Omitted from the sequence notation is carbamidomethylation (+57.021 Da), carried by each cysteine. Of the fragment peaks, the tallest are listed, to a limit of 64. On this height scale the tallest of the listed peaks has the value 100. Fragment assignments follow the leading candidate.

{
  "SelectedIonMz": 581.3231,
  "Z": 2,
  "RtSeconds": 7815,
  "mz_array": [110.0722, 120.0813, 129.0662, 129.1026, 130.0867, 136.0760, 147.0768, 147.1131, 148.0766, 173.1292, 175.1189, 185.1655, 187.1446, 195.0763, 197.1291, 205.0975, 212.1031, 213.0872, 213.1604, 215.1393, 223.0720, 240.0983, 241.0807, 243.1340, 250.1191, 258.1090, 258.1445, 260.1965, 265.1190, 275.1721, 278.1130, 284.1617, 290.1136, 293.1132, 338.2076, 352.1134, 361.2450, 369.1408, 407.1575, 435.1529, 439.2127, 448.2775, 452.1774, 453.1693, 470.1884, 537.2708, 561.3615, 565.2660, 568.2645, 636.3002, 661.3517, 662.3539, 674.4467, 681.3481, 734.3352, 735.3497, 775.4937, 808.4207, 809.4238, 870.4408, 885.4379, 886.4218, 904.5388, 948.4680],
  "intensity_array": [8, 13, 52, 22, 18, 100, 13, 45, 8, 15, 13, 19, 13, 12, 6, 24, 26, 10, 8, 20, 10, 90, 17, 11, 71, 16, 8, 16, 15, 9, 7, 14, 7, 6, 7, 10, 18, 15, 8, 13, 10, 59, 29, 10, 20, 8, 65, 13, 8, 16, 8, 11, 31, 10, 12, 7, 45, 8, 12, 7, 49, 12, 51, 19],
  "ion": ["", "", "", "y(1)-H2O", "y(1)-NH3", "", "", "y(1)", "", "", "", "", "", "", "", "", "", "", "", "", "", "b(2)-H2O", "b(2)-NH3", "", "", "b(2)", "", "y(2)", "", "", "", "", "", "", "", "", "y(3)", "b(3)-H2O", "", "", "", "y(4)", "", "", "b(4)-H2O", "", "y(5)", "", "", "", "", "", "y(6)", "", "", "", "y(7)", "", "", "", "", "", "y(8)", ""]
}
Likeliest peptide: EQETLLSTIK
Certainty: 99%
Modified residues: none
Formula: C50H88N12O19
Calculated monoisotopic mass: 1160.6289 Da
Share of listed intensity explained: 40%
Protein's organism: Homo sapiens
Precursor neutral mass: 1160.632 Da
Residues whose order the peaks leave open: E1-Q2

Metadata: Organism of origin: Homo sapiens. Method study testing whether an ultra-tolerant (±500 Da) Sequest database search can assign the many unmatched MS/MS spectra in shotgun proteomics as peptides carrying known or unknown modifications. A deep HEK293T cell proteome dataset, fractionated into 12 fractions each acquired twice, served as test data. The sample: strain: HEK293T; material: cells; method: Q Exactive, data-dependent MS/MS. Enzymatic digestion was performed using trypsin. Ion dissociation was performed by HCD.